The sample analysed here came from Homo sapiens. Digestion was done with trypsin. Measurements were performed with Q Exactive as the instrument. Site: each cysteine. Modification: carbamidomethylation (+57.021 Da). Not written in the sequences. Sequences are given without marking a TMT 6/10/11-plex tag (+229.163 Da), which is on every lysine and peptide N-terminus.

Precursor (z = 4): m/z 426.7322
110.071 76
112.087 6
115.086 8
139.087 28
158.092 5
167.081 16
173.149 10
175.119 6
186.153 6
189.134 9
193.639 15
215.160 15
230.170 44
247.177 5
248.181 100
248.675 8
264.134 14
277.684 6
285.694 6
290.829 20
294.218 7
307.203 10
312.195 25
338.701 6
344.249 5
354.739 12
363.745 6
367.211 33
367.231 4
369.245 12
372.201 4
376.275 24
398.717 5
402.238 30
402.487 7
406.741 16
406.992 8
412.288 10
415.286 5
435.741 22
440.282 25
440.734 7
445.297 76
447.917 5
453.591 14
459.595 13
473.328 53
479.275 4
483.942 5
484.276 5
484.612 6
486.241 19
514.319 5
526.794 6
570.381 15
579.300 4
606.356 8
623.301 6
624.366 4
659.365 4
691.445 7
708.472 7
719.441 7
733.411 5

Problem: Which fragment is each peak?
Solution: 110.071 imm(H); 473.328 y2+; 230.170 whole tag; 367.211 y4++; 402.238 parent-H3PO4++++; 440.282 b2-NH3+; 376.275 y1+; 435.741 y5++; 290.829 y5+++; 193.639 b1++; 402.487 parent-H3PO4++++ 13C; 112.087 imm(R-NH3); 277.684 b3++; 526.794 y7-H3PO4++; 733.411 y4+

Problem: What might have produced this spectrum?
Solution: {"RAPT[+79.9663]VHEMPK": 0.98}

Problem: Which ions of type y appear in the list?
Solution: y1, y2, y4 and y5.

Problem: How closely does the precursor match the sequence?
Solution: The theoretical m/z is 426.7322, which gives an error of +0.1 ppm.

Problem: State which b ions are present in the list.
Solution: b1 and b3.